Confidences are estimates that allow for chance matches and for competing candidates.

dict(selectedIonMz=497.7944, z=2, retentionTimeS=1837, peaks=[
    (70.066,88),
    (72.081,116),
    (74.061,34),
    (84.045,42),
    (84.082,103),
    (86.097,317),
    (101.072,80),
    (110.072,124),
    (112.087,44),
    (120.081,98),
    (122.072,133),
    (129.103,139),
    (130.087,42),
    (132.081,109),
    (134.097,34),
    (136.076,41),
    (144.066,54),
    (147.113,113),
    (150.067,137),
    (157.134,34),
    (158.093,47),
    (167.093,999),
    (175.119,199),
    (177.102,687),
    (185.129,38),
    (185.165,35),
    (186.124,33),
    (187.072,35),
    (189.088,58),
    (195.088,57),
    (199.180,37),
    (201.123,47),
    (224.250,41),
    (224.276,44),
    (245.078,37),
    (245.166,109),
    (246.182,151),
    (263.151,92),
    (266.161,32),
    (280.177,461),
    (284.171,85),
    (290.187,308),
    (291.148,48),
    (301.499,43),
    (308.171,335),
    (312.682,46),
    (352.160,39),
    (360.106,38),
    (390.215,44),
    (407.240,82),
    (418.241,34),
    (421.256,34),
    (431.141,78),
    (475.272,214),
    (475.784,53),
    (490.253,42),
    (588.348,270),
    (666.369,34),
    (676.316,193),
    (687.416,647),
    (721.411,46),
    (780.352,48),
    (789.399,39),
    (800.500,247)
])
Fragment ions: 72.081: Imm-V; 74.061: Imm-T; 86.097: Imm-L/I; 110.072: Imm-H; 112.087: Imm-R-NH3; 158.093: y1-NH3; 167.093: a1; 175.119: y1; 195.088: b1; 280.177: a2; 308.171: b2; 407.240: b3; 418.241: y4; 588.348: y6; 687.416: y7; 800.500: y8
Potential peptides:
1. (cam)-HLVLGAATR: 45%
2. H(cam)LVLGAATR: 40%
The peaks do not settle the modification site.
Protein match: PhzF family phenazine biosynthesis protein (OGH68_30175, A0ABY6IEA9)
Protein positions: 169-177

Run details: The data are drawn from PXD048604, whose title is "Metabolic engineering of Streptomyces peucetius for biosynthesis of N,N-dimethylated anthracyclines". The biological material was derived from Streptomyces peucetius subsp. caesius. enzyme=trypsin. MS2 spectra: HCD, acquired on Q Exactive HF.